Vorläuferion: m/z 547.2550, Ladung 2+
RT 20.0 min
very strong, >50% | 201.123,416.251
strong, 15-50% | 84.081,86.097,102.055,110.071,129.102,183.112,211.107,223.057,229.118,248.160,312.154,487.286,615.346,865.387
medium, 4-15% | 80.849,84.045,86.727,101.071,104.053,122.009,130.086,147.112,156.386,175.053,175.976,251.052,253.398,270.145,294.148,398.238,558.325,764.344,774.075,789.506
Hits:
- EVTC[Methylthio]GAAPATK: very high
Theoretical neutral mass: 1092.4944 Da; Explained intensity: 76%; Backbone bonds with an ion: 8 of 10; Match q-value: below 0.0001; Species: Diaphorina citri; Residues the ladder does not order: E1-V2, P8-A9
Interpreted peaks: 147.112 (y1) | 248.160 (y2) | 416.251 (y4) | 487.286 (y5) | 558.325 (y6) | 615.346 (y7) | 764.344 (y8) | 865.387 (y9) | 229.118 (b2) | 129.102 (y1-H2O) | 130.086 (y1-NH3) | 398.238 (y4-H2O) | 211.107 (b2-H2O) | 312.154 (b3-H2O) | 102.055 (a1) | 201.123 (a2) | 223.057 (int TC[Methylthio]-CO) | 251.052 (int TC[Methylthio]) | 270.145 (int PAT) | 84.045 (imm(E-H2O)) | 84.081 (imm(K-NH3))

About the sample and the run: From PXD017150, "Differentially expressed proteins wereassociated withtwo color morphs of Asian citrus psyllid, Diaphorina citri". Material from Diaphorina citri was analysed. Digestion enzyme: trypsin. The measurements were made on Q Exactive.